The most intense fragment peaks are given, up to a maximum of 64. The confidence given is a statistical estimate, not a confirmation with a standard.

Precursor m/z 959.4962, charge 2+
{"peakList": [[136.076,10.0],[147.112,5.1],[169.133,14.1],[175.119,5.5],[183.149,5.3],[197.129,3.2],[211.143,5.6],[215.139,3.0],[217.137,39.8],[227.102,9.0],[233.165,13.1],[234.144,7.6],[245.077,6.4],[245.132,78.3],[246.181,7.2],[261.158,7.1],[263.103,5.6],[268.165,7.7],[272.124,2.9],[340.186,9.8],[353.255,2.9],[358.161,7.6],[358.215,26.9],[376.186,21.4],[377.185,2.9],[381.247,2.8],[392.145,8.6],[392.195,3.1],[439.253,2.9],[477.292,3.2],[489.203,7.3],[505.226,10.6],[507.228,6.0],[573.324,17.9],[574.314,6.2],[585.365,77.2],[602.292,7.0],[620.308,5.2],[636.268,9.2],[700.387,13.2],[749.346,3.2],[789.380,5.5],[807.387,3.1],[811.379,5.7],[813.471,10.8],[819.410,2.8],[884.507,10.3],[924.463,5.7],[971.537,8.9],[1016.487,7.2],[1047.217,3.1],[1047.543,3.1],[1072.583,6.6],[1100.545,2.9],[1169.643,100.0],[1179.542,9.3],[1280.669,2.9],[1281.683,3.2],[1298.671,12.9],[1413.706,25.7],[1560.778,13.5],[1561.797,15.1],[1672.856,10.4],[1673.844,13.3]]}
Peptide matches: {"LMLFDEPTSALDPEIVK": "firm, 99%"}
PTMs: none; Monoisotopic mass: 1916.9805 Da; Share of listed intensity explained: 75%; Bonds covered: 13 of 16; Taxon: Paracoccus denitrificans; Neutral mass: 1916.978 Da; Order taken from the database: L1-M2, P13-I15
Fragment assignments: 147.112 y1, 217.137 a2, 227.102 int. EP, 233.165 int. LF-CO, 245.077 int. DE, 245.132 b2, 246.181 y2, 261.158 int. LF, 263.103 int. FD, 340.186 int. PEI, 358.215 b3, 376.186 int. LFD, 392.145 int. FDE, 439.253 int. PEIV, 505.226 int. LFDE, 507.228 int. MLFD, 585.365 y5, 602.292 b5-H2O, 620.308 b5, 700.387 y6, 749.346 b6, 813.471 y7, 884.507 y8, 971.537 y9, 1016.487 b9-H2O, 1072.583 y10, 1169.643 y11, 1280.669 y12-H2O, 1281.683 y12-H2O 13C, 1298.671 y12, 1413.706 y13, 1560.778 y14, 1673.844 y15

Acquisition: The sample analysed here came from Paracoccus denitrificans SD1. Recorded for this sample: material: cells. The peptides result from digestion with trypsin. Acquired on Orbitrap Exploris 480 with HCD.